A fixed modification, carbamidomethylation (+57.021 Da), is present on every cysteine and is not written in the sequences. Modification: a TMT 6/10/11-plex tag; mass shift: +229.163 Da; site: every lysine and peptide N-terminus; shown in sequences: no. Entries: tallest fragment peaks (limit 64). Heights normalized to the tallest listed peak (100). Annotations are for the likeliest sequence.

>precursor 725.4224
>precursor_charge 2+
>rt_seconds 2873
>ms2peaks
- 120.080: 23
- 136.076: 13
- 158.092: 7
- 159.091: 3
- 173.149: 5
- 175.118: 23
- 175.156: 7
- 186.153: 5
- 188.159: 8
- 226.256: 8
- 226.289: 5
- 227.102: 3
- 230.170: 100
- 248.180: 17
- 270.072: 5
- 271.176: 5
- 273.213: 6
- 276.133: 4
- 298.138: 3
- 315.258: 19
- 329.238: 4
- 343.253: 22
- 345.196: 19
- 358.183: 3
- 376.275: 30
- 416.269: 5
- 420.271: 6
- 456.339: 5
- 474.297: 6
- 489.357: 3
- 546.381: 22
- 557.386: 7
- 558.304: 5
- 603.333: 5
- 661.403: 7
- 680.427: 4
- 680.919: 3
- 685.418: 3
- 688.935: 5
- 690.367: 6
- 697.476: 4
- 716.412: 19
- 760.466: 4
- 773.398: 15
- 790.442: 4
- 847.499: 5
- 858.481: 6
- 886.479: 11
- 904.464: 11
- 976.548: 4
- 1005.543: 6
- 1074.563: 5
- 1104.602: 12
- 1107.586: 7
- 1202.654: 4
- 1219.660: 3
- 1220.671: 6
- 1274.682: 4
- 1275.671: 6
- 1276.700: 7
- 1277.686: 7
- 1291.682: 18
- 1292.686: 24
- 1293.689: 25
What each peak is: 376.275: y1, 489.357: y2, 546.381: y3, 661.403: y4, 760.466: y5, 847.499: y6, 976.548: y7, 1107.586: y8, 343.253: b1, 474.297: b2, 603.333: b3, 690.367: b4, 904.464: b6, 1074.563: b8, 315.258: a1, 716.412: p-18^2+, 230.170: tag ion
Proposed sequence: IMESVN[+0.9840]GLK 99%
Molecular formula: C58[13C]8H114N12[15N]2O19S
Backbone bonds with an ion: 8 of 8
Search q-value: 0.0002
Source protein: Superkiller complex protein 2 (SKIC2, Q15477)
Residues: 829-837
Species: Homo sapiens
Measured neutral mass: 1448.830 Da
Order not fixed by the main ion series: none

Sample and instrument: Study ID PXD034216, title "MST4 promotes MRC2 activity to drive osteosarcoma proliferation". The sample originates from Homo sapiens. The sample: strain: SaOS-2; material: osteosarcoma cells; tmt mix: MST4 overexpression and empty vector control, three replicates each. The proteins had been digested by trypsin. Instrument: Orbitrap Fusion (fragmentation by HCD).